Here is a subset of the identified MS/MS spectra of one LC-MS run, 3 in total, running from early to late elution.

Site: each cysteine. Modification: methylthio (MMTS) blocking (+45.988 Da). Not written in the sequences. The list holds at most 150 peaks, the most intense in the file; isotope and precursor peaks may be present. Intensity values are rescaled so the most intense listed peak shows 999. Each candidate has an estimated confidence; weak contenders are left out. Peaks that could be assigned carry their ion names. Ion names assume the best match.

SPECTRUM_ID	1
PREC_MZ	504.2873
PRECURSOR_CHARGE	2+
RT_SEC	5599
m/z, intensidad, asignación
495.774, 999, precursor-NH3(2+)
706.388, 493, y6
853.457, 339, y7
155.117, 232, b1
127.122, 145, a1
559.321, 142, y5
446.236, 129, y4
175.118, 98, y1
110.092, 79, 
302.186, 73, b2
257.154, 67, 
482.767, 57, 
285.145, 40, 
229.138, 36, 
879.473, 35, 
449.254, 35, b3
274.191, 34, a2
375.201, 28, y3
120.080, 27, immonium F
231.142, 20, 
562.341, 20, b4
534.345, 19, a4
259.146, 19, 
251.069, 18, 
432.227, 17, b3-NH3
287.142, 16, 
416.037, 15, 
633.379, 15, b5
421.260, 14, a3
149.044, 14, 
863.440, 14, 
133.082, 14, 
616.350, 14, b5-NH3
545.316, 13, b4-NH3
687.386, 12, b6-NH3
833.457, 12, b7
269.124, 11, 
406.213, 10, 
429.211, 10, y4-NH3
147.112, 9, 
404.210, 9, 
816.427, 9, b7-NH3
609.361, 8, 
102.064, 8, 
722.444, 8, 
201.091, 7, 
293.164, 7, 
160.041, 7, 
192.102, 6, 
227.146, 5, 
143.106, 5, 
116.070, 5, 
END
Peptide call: [Delta:H(2)C(2)]-KFFIAAER (90%)

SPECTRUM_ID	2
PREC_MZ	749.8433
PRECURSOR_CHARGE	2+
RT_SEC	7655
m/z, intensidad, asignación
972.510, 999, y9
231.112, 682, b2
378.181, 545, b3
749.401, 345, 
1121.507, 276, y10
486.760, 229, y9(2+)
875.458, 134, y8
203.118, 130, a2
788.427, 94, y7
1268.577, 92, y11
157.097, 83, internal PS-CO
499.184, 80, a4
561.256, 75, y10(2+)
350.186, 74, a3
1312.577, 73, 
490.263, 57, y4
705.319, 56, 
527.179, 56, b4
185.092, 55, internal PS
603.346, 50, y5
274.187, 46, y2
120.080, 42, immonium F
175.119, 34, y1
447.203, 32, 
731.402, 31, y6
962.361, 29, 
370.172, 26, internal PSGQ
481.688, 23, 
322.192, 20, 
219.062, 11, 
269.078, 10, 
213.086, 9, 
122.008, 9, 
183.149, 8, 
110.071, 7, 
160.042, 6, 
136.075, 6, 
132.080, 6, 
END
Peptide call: [Delta:H(2)C(2)]-FGFCPSGQLSEVR (90%)

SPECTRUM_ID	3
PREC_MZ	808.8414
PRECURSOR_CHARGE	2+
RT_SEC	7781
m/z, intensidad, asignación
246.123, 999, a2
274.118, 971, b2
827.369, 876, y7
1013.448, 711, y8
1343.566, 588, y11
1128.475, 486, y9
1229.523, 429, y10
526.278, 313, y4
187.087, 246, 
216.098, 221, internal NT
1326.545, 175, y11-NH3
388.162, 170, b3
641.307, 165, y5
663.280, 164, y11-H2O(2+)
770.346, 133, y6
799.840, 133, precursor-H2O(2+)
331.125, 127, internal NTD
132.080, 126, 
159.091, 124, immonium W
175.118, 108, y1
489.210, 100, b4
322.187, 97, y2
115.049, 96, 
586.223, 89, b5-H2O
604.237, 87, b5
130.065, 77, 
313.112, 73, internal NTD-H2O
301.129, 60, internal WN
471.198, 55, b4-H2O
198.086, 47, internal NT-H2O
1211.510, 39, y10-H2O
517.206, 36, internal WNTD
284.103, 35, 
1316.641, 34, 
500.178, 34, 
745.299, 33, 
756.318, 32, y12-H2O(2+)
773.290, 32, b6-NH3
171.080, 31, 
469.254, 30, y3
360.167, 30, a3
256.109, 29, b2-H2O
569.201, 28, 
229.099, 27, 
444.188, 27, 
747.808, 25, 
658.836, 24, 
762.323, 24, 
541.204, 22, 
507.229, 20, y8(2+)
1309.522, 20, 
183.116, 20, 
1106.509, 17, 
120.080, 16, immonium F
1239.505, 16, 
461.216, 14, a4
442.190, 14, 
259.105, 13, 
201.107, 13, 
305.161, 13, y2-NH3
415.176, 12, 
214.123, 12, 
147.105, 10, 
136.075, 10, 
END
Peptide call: SWNTDWGEDGFFR (99%)

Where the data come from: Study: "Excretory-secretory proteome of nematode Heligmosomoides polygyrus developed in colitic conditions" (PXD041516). The biological material was derived from Heligmosomoides polygyrus bakeri. Recorded for this sample: material: excretory-secretory products; time: L4 stage (6 days post infection). Digestion was done with trypsin. The peptides were measured on LTQ Orbitrap Elite.